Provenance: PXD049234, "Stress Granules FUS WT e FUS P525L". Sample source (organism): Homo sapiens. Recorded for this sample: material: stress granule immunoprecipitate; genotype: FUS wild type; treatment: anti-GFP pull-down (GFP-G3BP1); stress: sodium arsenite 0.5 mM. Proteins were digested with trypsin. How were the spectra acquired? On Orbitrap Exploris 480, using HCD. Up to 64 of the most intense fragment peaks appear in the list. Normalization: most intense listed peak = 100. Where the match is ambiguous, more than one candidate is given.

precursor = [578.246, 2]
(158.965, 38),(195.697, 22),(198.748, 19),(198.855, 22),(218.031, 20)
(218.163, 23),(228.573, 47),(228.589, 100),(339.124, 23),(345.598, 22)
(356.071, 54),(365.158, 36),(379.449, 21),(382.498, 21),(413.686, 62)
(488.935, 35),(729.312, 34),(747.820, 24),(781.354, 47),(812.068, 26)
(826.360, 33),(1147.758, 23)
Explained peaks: y6²⁺ at 365.158, y7²⁺ at 413.686, y6 at 729.312, y7 at 826.360
Match: EEAPHDC[Carbamidomethyl]AAR - 60%